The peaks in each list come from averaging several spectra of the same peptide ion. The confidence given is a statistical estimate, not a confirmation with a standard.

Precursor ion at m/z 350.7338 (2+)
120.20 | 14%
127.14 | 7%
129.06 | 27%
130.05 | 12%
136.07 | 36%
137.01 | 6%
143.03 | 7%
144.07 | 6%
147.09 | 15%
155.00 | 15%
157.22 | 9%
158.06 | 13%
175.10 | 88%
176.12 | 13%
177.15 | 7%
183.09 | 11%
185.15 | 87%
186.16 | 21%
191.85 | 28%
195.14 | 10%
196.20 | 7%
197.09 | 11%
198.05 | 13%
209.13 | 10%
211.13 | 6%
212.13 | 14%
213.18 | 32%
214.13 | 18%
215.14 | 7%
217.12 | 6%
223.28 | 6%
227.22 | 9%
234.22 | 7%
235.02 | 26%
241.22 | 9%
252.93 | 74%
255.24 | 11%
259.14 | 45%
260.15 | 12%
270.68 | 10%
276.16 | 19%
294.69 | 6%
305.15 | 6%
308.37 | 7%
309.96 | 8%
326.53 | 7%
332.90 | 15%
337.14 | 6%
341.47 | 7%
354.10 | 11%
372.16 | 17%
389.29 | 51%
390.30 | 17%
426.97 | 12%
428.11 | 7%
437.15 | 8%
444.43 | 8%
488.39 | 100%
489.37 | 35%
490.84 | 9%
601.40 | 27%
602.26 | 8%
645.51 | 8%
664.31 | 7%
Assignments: 389.29 -> y4, 488.39 -> y5, 601.40 -> y6, 213.18 -> b2, 195.14 -> b2-18, 185.15 -> a2, 390.30 -> y4 isotope, 489.37 -> y5 isotope, 602.26 -> y6 isotope
Candidate: VIVVLAS
Confidence: high
Next best: -
Molecular formula: C33H61N7O9; Calculated monoisotopic mass: 699.4531 Da; Cleavages seen: 3 of 6; Residues the ladder does not order: V4-S7

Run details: Taxon: Zea mays. Fragmentation | HCD. Fragment masses are of low resolution, good to about 0.5 m/z.